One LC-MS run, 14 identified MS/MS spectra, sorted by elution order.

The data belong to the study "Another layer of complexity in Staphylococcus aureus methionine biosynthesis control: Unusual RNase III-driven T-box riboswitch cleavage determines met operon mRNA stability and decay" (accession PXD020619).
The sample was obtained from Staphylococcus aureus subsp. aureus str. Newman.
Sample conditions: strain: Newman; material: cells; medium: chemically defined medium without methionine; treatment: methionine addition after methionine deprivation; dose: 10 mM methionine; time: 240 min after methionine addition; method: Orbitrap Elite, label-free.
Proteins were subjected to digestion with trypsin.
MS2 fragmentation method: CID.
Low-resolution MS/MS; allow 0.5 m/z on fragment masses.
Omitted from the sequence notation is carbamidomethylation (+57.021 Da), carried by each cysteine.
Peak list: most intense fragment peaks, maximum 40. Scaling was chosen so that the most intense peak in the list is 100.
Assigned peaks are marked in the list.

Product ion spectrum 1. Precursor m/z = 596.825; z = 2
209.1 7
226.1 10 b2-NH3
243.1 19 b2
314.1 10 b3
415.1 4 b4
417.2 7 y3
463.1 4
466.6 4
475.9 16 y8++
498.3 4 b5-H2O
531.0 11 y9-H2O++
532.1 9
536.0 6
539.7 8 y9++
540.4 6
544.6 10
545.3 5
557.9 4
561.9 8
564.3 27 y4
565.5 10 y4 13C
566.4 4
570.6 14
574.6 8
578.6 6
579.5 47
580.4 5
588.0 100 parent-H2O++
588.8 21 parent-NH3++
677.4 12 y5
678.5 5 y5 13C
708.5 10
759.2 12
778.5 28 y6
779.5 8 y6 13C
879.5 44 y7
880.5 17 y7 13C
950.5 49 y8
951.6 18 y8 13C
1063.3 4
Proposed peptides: {"NQATTLFNKR": "confident, 99%"}
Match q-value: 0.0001 | Protein's organism: Staphylococcus aureus

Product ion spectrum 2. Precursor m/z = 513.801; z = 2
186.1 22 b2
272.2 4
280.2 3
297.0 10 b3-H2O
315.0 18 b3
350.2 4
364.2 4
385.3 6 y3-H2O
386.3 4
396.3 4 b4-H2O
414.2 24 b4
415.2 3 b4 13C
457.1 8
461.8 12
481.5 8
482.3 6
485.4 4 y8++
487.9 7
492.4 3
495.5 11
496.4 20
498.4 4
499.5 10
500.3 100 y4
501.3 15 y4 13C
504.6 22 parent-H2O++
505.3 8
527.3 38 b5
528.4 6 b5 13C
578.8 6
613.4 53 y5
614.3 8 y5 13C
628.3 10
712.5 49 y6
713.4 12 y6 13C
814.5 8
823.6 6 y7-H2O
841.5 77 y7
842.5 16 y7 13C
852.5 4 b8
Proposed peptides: {"GKEVIPVER": "confident, 99%"}
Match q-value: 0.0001 | Protein's organism: Staphylococcus aureus

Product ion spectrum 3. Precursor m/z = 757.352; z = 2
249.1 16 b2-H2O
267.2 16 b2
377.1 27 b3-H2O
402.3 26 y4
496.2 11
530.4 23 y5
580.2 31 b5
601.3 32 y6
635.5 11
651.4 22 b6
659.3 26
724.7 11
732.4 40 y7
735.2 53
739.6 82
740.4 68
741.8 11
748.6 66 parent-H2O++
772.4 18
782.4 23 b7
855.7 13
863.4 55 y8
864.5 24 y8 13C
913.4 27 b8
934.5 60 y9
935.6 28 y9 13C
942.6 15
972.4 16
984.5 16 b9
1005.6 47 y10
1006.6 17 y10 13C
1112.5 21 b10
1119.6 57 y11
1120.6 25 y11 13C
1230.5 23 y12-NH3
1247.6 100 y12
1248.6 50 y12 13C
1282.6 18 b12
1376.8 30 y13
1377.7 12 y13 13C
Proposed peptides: {"HEQNAAMMAQGIGR": "confident, 99%"}
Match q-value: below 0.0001 | Protein's organism: Staphylococcus aureus

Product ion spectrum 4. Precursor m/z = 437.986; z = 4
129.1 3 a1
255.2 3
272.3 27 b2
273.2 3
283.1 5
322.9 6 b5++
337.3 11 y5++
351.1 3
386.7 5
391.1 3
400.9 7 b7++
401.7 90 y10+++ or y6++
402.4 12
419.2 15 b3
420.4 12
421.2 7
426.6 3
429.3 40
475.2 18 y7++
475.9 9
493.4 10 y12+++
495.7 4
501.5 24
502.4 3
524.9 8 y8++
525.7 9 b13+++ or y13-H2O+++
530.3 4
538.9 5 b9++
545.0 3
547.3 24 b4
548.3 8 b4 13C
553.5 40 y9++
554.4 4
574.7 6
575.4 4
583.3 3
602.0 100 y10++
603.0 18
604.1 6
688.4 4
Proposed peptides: {"RDFKPGVFEENVRR": "confident, 99%"}
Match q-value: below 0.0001 | Protein's organism: Staphylococcus aureus

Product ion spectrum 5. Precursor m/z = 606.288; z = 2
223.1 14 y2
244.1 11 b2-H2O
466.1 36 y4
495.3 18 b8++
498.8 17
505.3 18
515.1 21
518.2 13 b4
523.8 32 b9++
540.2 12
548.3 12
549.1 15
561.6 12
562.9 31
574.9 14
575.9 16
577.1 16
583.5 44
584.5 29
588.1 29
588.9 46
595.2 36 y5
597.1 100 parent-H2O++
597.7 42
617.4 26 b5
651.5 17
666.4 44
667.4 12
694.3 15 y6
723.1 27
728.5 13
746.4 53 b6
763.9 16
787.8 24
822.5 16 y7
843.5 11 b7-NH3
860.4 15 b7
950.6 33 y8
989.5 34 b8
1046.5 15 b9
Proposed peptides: {"NFKQVENEGF": "confident, 99%"}
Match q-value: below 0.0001 | Protein's organism: Staphylococcus aureus

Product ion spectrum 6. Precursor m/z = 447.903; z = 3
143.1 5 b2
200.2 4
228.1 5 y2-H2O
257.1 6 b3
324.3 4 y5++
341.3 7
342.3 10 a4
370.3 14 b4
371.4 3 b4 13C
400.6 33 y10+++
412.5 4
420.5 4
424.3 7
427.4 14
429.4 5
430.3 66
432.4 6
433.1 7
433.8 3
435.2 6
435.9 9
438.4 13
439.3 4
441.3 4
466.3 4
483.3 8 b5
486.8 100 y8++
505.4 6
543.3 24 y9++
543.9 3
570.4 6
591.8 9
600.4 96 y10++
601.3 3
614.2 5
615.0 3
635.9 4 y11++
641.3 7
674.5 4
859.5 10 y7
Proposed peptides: {"AANIIPDYTHAR": "confident, 99%"}
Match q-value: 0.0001 | Protein's organism: Staphylococcus aureus

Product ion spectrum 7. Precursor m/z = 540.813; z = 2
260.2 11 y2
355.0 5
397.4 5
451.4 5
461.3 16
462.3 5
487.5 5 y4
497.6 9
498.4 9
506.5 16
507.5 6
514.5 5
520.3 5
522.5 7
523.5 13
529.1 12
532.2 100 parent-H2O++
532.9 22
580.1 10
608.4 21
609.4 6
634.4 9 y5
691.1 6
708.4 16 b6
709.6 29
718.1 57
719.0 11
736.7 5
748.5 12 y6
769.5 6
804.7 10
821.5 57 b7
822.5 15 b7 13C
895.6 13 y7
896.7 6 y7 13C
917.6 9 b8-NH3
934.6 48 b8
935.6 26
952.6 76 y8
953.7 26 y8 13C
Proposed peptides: {"KGFNFNIIK": "confident, 99%"}
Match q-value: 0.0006 | Protein's organism: Staphylococcus aureus

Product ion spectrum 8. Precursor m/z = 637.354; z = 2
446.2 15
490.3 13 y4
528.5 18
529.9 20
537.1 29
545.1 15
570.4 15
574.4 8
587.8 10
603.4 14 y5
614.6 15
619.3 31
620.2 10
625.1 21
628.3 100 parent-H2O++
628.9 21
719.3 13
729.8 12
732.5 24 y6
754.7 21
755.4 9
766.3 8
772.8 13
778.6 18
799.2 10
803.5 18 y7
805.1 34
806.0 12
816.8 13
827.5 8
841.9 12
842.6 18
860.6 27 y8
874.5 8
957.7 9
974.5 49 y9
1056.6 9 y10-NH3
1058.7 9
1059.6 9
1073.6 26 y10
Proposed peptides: {"VTVNGAEIELTK": "confident, 99%"}
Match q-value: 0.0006 | Protein's organism: Staphylococcus aureus

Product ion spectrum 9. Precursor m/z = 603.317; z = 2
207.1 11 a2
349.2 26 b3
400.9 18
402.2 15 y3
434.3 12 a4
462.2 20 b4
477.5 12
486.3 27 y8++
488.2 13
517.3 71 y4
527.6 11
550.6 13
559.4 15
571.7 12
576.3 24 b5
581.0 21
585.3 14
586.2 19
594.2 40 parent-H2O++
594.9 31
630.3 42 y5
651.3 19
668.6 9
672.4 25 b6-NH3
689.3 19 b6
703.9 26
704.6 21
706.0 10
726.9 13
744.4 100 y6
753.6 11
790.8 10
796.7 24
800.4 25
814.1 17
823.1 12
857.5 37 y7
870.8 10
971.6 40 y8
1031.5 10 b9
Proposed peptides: {"AYNLNLDNIR": "confident, 99%"}
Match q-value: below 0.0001 | Protein's organism: Staphylococcus aureus

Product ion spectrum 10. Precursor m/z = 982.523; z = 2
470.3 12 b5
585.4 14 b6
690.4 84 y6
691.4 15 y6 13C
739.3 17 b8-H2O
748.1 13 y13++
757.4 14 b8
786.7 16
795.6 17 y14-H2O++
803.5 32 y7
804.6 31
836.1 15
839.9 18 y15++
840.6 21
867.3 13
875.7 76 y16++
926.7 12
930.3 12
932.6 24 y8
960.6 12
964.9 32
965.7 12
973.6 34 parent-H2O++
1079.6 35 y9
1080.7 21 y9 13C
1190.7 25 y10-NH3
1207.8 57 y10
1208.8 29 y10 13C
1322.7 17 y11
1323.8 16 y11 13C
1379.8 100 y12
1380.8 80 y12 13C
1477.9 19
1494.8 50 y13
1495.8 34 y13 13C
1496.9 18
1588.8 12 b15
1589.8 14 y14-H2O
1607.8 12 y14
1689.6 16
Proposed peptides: {"ITAALDGDQFEITNVTKK": "confident, 99%"}
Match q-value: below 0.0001 | Protein's organism: Staphylococcus aureus

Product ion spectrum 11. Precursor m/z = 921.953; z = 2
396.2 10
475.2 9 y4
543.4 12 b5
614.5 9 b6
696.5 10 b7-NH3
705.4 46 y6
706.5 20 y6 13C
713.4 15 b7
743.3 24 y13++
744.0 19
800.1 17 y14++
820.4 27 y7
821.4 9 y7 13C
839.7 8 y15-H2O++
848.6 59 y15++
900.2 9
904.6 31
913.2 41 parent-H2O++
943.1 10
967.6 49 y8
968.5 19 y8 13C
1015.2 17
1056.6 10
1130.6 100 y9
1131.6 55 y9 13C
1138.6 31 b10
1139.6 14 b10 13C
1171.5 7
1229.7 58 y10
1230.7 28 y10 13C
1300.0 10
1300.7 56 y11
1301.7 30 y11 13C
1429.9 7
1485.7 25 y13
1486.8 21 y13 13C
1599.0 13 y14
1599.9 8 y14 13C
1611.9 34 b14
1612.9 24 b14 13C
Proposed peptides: {"FPLGQAVYFDTEKDGR": "confident, 99%"}
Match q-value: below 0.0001 | Protein's organism: Staphylococcus aureus

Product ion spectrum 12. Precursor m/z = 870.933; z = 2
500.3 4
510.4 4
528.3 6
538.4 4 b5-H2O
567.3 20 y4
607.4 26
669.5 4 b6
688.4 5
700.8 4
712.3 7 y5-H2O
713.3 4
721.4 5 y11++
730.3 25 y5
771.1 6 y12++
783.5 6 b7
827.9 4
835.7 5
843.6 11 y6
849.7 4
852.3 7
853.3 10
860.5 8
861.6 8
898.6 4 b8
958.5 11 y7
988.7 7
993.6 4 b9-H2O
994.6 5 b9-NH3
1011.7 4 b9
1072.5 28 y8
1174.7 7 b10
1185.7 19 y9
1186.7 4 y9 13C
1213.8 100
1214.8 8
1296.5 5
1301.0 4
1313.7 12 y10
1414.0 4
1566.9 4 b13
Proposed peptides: {"LSVQQLNDLYYNDR": "confident, 99%"}
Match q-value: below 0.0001 | Protein's organism: Staphylococcus aureus

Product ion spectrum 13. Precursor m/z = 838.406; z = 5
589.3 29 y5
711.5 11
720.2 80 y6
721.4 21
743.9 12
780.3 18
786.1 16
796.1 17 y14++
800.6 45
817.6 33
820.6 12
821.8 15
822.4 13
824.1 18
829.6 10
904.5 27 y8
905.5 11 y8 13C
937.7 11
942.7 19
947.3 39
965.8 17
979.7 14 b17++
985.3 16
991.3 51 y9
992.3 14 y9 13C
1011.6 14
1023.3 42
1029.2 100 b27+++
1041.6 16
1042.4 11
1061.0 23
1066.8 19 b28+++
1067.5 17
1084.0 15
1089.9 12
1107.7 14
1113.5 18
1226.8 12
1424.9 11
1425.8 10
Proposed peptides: {"QMQGEEIAEEDLQKAQEQAQAIEKDENISALMNAEQK": "probable, 90%"}
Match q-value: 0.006 | Protein's organism: Staphylococcus aureus

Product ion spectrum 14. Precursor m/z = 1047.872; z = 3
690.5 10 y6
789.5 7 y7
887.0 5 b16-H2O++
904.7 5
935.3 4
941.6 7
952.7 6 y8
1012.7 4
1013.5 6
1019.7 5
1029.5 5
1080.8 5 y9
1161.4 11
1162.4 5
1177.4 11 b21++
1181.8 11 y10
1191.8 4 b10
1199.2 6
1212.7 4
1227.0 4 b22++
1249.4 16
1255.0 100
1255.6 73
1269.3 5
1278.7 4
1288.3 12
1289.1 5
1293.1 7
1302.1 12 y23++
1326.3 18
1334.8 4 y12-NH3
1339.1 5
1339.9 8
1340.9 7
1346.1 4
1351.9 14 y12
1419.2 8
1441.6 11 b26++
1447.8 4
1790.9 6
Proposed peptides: {"LVVDLPIDYYGQAETIGITQYVTEQANK": "probable, 90%"}
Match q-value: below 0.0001 | Protein's organism: Staphylococcus aureus